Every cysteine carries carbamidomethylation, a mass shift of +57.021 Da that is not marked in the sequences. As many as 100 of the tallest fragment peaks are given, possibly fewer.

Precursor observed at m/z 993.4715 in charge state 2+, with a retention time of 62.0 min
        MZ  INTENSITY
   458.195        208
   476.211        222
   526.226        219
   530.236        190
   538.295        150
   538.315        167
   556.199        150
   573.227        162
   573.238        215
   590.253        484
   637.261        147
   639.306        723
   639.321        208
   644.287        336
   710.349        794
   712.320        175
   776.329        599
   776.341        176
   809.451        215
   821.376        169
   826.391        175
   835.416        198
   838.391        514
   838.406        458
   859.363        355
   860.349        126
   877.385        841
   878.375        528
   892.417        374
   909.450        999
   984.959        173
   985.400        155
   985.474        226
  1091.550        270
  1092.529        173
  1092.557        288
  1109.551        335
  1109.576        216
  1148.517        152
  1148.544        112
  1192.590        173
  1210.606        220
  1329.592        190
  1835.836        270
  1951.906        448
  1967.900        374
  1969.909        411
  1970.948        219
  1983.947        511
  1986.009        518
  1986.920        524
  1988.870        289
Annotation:
y4-H2O: 458.20
y4: 476.21
b5: 526.23
internal TWNQ: 530.24
internal PQLAQ: 538.30
y5-NH3: 573.23
y5: 590.25
b6: 639.31
b7: 710.35
y6: 776.33
b8-NH3: 821.38
b8: 838.41
y7-H2O: 859.36
y7-NH3: 860.35
y7: 877.39
b9-NH3: 892.42
b9: 909.45
precursor-NH3(2+): 984.96
b11-H2O: 1091.55
b11-NH3: 1092.53
b11-H2O isotope: 1092.56
b11: 1109.55
y10: 1148.54
b12-H2O: 1192.59
b12: 1210.61
y12-H2O: 1329.59
b17-H2O: 1835.84
Suggested sequence: NADPQLAQATVTWNQNTN
Assignment confidence: 0.99
PTMs: none; Matched intensity: 56%; Backbone bonds with an ion: 9 of 17; From protein: Uncharacterized protein (A0A6M4B9K2); Residues: 122-139; Neutral mass: 1984.928 Da; Termini: one end was not made by the enzyme

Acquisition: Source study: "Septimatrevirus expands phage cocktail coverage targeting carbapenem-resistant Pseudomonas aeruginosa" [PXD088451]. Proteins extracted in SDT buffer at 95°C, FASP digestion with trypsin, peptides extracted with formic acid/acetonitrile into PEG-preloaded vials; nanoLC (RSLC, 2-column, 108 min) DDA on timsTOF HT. The enzyme used for digestion was trypsin. The instrument was timsTOF HT.